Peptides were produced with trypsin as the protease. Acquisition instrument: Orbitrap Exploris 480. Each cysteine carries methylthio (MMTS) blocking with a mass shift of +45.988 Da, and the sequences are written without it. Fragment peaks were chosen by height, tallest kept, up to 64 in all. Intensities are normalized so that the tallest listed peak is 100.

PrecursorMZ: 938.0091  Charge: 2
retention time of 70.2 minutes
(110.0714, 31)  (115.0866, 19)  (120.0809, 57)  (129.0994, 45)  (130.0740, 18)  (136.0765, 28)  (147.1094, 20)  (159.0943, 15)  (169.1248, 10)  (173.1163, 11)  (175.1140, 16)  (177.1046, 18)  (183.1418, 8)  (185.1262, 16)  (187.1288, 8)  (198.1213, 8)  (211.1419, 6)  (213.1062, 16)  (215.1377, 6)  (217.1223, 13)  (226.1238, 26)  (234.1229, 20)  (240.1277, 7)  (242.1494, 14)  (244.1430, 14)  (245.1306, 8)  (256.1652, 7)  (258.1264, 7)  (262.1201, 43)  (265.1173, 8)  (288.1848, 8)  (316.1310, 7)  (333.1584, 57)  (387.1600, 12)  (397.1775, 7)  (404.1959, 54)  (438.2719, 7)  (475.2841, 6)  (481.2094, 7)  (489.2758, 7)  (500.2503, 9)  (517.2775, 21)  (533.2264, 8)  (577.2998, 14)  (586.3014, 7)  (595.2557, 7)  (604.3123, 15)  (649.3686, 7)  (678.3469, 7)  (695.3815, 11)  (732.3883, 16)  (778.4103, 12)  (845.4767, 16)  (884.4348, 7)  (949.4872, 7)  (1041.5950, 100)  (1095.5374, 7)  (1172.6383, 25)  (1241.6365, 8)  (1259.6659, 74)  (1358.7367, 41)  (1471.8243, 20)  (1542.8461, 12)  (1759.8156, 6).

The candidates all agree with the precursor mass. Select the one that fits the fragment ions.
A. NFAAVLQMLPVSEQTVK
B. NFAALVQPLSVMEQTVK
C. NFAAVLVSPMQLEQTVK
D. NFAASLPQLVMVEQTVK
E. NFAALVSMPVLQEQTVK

E, which is NFAALVSMPVLQEQTVK. Series b and y, matched ions: 7 for A, 9 for B, 8 for C, 7 for D and 13 for E.

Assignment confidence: almost certain
Ion assignments: 475.28 y4+; 732.39 y6+; 845.48 y7+; 1041.60 y9+; 1172.64 y10+; 1259.67 y11+; 1358.74 y12+; 1471.82 y13+; 1542.85 y14+; 262.12 b2+; 333.16 b3+; 404.20 b4+; 517.28 b5+; 316.13 b3-NH3+; 387.16 b4-NH3+; 500.25 b5-NH3+; 234.12 a2+; 242.15 int(LQ); 256.17 int(AAL); 438.27 int(PVLQ); 120.08 imm F